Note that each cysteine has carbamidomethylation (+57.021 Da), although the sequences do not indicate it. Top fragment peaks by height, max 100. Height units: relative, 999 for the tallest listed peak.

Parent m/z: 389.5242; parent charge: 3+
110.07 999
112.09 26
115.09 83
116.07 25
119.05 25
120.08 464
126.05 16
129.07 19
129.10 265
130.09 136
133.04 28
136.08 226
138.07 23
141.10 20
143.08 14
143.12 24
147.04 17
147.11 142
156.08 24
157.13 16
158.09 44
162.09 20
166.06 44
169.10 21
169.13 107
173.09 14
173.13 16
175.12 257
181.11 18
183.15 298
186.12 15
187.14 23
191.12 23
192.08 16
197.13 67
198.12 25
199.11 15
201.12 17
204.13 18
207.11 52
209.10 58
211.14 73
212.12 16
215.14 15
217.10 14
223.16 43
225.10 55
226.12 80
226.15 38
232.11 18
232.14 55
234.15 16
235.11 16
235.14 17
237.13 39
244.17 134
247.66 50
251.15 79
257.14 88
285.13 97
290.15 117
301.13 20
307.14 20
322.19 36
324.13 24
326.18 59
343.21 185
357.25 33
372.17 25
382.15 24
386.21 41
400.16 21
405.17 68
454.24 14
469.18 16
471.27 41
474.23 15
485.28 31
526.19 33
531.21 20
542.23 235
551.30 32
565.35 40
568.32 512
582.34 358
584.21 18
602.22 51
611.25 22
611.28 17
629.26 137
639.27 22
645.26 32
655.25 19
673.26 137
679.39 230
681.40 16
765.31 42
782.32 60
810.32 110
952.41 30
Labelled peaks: 147.11: y1, 244.17: y2, 357.25: y3, 247.66: y4++, 565.35: y5, 285.13: b2, 400.16: b3, 602.22: b5, 673.26: b6, 810.32: b7, 129.10: y1-H2O, 130.09: y1-NH3, 226.15: y2-H2O, 382.15: b3-H2O, 584.21: b5-H2O, 655.25: b6-H2O, 257.14: a2, 372.17: a3, 645.26: a6, 782.32: a7, 322.19: int. AHL, 324.13: int. DAH, 110.07: imm(H), 120.08: imm(F)
Rank 1: HFN[Deamidated]SDAHLPK [0.99]
Mods: deamidation on N3; Molecular formula: C52H75N15O16; Theoretical neutral mass: 1165.5516 Da; Error: -0.7 ppm; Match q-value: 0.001; Source protein: SFRICE_014130 (LOC118280960, A0A2H1WE80); Protein positions: 128-137; Taxon: Spodoptera frugiperda; Order taken from the database: H1-F2, S4-D5

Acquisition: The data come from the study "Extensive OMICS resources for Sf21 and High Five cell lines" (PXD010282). The study covers Spodoptera frugiperda and Trichoplusia ni. The sample: strain: Sf21; material: cells; extract: tryptic peptides, high pH reversed-phase prefractionated; method: MaxQuant Andromeda peak list, HCD FTMS. Protease for the digest: trypsin. The peak lists were processed by MaxQuant, which moves fragments of known charge to their 1+ m/z.